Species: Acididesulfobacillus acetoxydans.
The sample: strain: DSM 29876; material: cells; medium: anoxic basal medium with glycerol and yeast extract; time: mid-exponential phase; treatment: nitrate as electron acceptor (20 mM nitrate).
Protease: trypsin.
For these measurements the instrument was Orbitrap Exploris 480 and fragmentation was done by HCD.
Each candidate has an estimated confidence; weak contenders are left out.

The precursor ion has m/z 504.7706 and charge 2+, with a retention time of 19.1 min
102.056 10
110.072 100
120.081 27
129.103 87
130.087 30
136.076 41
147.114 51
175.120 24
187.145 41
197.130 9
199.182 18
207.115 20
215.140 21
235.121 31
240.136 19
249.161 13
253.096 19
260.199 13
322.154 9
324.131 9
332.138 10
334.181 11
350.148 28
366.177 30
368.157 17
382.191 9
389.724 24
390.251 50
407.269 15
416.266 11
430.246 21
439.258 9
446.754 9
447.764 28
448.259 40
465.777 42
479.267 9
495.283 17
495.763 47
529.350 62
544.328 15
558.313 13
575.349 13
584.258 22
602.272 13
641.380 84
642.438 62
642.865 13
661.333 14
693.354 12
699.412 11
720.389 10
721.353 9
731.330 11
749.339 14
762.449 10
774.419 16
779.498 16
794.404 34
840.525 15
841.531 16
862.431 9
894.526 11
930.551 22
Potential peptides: {"ETHPHFLK": 0.99}
Formula: C47H69N13O12 | Calculated monoisotopic mass: 1007.5189 Da | Precursor mass error: +7.7 ppm | Share of listed intensity explained: 41% | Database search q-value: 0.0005 | Protein: Protein FixC (DEACI_2543, A0A8S0VXG4) | Location: 370-377 | Taxon: Acididesulfobacillus acetoxydans | Measured neutral mass: 1007.527 Da
Labelled peaks:
m/z 110.072: H immonium
m/z 129.103: y(1)-H2O
m/z 641.380: y(5)
m/z 147.114: y(1)
m/z 495.763: parent-H2O^2
m/z 130.087: y(1)-NH3
m/z 350.148: b(3)-H2O
m/z 120.081: F immonium
m/z 389.724: y(6)^2
m/z 584.258: b(5)-H2O
m/z 368.157: b(3)
m/z 407.269: y(3)
m/z 544.328: y(4)
m/z 749.339: b(6)
m/z 602.272: b(5)
m/z 260.199: y(2)
m/z 731.330: b(6)-H2O
m/z 102.056: a(1)
m/z 382.191: PHF internal
m/z 862.431: b(7)